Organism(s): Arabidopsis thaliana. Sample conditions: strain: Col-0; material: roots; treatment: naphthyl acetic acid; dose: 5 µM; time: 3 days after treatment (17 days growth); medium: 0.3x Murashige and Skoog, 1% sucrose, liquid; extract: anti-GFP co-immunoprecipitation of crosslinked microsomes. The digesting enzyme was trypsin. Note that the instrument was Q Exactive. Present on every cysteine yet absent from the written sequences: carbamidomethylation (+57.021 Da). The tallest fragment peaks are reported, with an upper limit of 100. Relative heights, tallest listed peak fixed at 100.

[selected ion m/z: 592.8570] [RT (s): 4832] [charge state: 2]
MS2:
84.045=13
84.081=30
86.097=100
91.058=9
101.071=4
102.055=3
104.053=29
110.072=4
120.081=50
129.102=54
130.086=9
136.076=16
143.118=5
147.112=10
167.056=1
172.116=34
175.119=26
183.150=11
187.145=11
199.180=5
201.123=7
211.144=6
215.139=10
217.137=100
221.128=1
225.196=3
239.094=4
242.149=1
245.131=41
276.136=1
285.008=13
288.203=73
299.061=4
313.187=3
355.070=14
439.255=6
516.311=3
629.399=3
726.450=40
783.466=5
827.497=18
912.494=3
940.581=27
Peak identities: y1+ 175.119; y2+ 288.203; y4+ 516.311; y5+ 629.399; y6+ 726.450; y7+ 827.497; y8+ 940.581; b2+ 245.131; a2+ 217.137; internal PL-CO 183.150; internal IT-CO 187.145; internal PL 211.144; internal IT 215.139; internal PLLD 439.255; imm(L/I) 86.097; imm(M) 104.053
Peptide call: MIITPLLDIR
Assignment confidence: 99%
Alternative assignments: none
Mods: none
Monoisotopic mass: 1183.6999 Da
Error: -0.4 ppm
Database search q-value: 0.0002
Order not fixed by the main ion series: M1-I2, L7-D8